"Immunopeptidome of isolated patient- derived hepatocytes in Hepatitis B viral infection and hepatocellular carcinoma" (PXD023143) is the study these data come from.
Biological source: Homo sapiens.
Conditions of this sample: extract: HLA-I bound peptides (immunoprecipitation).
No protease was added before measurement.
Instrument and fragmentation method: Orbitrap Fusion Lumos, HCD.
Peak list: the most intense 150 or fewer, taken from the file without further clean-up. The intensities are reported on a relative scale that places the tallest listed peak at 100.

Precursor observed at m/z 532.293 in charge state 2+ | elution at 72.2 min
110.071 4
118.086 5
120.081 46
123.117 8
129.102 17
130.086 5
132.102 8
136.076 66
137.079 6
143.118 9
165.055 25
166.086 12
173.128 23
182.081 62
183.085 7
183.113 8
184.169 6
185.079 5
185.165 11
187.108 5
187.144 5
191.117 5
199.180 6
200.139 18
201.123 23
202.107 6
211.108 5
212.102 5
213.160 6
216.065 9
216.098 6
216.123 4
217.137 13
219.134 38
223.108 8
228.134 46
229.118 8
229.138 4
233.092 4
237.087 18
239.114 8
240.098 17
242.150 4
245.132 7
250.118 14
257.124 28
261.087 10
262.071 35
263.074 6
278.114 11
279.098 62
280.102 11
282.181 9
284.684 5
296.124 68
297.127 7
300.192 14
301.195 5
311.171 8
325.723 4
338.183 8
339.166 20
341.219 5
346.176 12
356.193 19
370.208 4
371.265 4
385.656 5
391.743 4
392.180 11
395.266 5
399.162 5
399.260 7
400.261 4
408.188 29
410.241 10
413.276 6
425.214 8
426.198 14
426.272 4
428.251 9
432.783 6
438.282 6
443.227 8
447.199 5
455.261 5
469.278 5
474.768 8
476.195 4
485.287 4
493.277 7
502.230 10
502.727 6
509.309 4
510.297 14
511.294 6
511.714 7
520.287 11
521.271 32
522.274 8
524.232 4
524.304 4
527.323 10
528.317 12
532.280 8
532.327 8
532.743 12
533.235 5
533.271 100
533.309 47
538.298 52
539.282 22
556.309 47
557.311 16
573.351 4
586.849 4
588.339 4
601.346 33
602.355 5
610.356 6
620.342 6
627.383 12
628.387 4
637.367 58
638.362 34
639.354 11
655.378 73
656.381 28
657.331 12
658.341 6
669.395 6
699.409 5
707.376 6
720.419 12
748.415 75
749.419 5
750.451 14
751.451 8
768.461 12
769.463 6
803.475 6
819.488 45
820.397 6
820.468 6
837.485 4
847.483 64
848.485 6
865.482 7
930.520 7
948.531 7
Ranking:
- QQVSLVINY: firm
PTMs: none | Theoretical neutral mass: 1062.5710 Da | Matched intensity: 46% | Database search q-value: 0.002 | Neutral mass: 1062.571 Da
Assignments: [(182.081, "y_1 +Y"), (296.124, "y_2 +N"), (257.124, "b_2 +QQ"), (356.193, "b_3 +V"), (443.227, "b_4 +S"), (556.309, "b_5 +L"), (655.378, "b_6 +V"), (768.461, "b_7 +I"), (278.114, "y_2-18"), (279.098, "y_2-17"), (392.180, "y_3-17"), (239.114, "b_2-18"), (240.098, "b_2-17"), (338.183, "b_3-18"), (339.166, "b_3-17"), (425.214, "b_4-18"), (426.198, "b_4-17"), (538.298, "b_5-18"), (539.282, "b_5-17"), (637.367, "b_6-18"), (750.451, "b_7-18"), (865.482, "b_8-17"), (528.317, "a_5"), (627.383, "a_6"), (173.128, "internal SL-28"), (183.113, "internal SL-18"), (185.165, "internal LV-28"), (187.108, "internal VS"), (200.139, "internal QV-28"), (201.123, "internal SL"), (213.160, "internal LV"), (228.134, "internal QV"), (282.181, "internal VSL-18"), (300.192, "internal VSL"), (399.260, "internal VSLV"), (413.276, "internal SLVI"), (428.251, "internal QVSL"), (136.076, "immonium Y"), (137.079, "immonium Y M+1"), (183.085, "y_1 M+1"), (229.138, "internal QV M+1"), (280.102, "y_2-17 M+1"), (297.127, "y_2 M+1"), (301.195, "internal VSL M+1"), (400.261, "internal VSLV M+1"), (557.311, "b_5 M+1"), (628.387, "a_6 M+1"), (656.381, "b_6 M+1"), (751.451, "b_7-18 M+1"), (769.463, "b_7 M+1")]